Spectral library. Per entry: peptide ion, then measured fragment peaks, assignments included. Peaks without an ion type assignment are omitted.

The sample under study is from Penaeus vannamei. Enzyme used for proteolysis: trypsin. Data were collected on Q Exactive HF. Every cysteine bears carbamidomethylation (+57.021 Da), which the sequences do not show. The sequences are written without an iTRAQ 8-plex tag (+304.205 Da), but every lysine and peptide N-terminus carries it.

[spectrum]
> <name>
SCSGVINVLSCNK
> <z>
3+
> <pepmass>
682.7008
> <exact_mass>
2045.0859
idx  MZ  Relative  assignment
1  133.043  92  immonium C(cam)
2  157.096  69  internal-GV
3  186.123  209  internal-NV-28
4  214.118  124  internal-NV
5  228.134  260  internal-IN
6  248.071  61  internal-CS
7  305.211  218  tag ion
8  327.202  74  internal-VIN
9  392.240  72  b_1
10  398.199  132  y_4-17^2
11  451.314  411  y_1
12  454.741  106  y_5-17^2
13  552.279  74  b_2
14  561.298  201  y_7-17^2
15  565.357  264  y_2
16  696.327  394  b_4
17  725.387  262  y_3
18  767.400  166  a_5
19  795.394  999  b_5
20  812.417  544  y_4
21  907.494  58  y_5-18
22  908.480  293  b_6
23  925.506  190  y_5
24  1004.518  103  b_7-18
25  1022.519  550  b_7
26  1121.587  137  b_8
Probability correct: 0.99

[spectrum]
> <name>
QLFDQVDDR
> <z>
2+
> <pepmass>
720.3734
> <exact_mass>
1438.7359
idx  MZ  Relative  assignment
1  101.071  85  immonium Q
2  112.087  96  immonium R-17
3  158.093  148  y_1-17
4  175.119  999  y_1
5  290.145  579  y_2
6  305.209  280  tag ion
7  433.268  328  b_1
8  546.350  110  b_2
9  632.298  186  y_5
10  808.452  126  b_4
11  894.390  78  y_7
12  1007.474  111  y_8
13  1133.591  385  b_7-17
14  1134.595  388  b_7-17+i
Probability correct: 0.99

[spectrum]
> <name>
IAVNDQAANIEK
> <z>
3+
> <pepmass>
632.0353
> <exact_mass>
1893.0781
idx  MZ  Relative  assignment
1  418.297  471  b_1
2  451.315  999  y_1
3  489.333  412  b_2
4  539.308  201  y_7^2
5  562.350  190  y_2-18
6  580.360  526  y_2
7  588.402  376  b_3
8  702.445  187  b_4
9  817.471  152  b_5
10  945.536  176  b_6
Probability correct: 0.99

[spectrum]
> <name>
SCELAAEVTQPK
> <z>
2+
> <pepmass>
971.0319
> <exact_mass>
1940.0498
idx  MZ  Relative  assignment
1  305.209  166  tag ion
2  392.241  154  b_1
3  451.315  198  y_1
4  548.369  999  y_2
5  552.273  64  b_2
6  653.319  73  a_3
7  659.405  87  y_3-17
8  681.316  265  b_3
9  766.406  67  y_11-18^2
10  777.477  118  y_4
11  794.400  253  b_4
12  865.437  328  b_5
13  876.549  57  y_5
14  936.473  234  b_6
15  962.024  66  precursor-18^2
16  1005.584  43  y_6
17  1065.516  339  b_7
18  1076.617  62  y_7
19  1147.669  61  y_8
20  1164.586  182  b_8
21  1247.622  100  b_9-18
22  1265.640  82  b_9
23  1375.681  76  b_10-18
24  1393.688  138  b_10
Probability correct: 0.99